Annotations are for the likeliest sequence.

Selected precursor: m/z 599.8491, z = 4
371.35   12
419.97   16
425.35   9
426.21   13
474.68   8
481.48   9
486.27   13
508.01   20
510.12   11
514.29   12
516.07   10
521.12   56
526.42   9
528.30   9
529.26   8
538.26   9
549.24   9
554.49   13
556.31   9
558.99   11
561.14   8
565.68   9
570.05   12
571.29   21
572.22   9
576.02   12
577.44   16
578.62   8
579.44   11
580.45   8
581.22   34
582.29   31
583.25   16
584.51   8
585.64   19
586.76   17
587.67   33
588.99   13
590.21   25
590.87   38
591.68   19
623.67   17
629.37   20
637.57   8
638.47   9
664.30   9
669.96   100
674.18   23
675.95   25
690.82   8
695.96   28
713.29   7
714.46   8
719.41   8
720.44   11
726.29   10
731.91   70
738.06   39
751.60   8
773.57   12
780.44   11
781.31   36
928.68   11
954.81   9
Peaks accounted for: no assignments
Leading candidate: no confident match

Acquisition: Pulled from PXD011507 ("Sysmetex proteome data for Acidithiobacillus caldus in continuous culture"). Sampled organism(s): Acidithiobacillus caldus. Conditions of this sample: strain: DSM 8584; genome: GCF_000175575.2; setting: axenic continuous culture, 38 °C; medium: Mackintosh basal salt medium with 5 mM potassium tetrathionate, pH 2.0. Digestion protease: trypsin. MS instrument: LTQ Orbitrap Elite | fragmentation: CID. Low-resolution MS/MS; allow 0.5 m/z on fragment masses.